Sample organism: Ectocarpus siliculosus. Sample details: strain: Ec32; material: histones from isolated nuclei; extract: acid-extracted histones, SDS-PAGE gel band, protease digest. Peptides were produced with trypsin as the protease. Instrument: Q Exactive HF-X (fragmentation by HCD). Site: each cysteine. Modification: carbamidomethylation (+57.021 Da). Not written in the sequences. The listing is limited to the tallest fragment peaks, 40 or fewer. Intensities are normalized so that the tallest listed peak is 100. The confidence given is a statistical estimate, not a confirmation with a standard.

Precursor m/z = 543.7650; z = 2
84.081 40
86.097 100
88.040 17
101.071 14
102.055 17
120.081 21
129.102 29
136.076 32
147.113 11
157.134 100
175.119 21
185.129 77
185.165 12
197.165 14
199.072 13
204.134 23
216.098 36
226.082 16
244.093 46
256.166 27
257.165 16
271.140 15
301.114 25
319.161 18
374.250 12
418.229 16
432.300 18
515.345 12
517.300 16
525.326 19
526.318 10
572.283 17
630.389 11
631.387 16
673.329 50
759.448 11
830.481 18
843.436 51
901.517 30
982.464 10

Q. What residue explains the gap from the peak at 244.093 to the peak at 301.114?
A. The spacing of 57.021 matches glycine (G), whose residue mass is 57.021.

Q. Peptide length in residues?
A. 9 residues in total.

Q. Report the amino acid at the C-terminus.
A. Arginine (R).

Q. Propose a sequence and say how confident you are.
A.
#1 NEGITSFYR - 0.99

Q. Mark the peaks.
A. [(86.10, "immonium L/I"), (843.44, "y7"), (673.33, "y5"), (244.09, "b2"), (216.10, "a2"), (136.08, "immonium Y"), (301.11, "b3"), (175.12, "y1"), (120.08, "immonium F"), (102.06, "immonium E"), (572.28, "y4"), (226.08, "b2-H2O")]